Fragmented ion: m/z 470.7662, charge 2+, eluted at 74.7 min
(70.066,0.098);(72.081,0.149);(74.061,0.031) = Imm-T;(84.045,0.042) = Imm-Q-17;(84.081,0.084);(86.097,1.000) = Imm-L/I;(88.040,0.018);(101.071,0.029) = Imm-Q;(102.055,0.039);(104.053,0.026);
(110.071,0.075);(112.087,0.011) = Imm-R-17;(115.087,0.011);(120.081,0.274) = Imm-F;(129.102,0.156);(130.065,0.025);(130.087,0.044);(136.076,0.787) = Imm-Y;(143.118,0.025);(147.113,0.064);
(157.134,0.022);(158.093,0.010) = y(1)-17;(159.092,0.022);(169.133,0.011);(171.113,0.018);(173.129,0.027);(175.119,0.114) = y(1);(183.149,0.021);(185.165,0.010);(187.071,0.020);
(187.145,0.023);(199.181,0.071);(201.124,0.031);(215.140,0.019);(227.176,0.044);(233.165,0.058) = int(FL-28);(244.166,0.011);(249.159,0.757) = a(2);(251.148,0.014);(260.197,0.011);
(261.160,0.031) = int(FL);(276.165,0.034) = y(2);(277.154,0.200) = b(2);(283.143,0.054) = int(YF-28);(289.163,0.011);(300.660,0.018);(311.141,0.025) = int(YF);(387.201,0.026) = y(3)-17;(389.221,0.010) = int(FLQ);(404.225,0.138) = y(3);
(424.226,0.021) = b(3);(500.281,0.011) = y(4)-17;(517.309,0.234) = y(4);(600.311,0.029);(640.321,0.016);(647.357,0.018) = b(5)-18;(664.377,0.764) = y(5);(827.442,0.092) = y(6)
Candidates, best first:
1. LYFLQTR - high
PTMs: none
Elemental formula: C45H69N11O11
Calculated monoisotopic mass: 939.5178 Da
Backbone bonds with an ion: 6 of 6
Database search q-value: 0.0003
Precursor neutral mass: 939.518 Da
Stretches of unproven order: none

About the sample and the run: Cleavage enzyme: trypsin.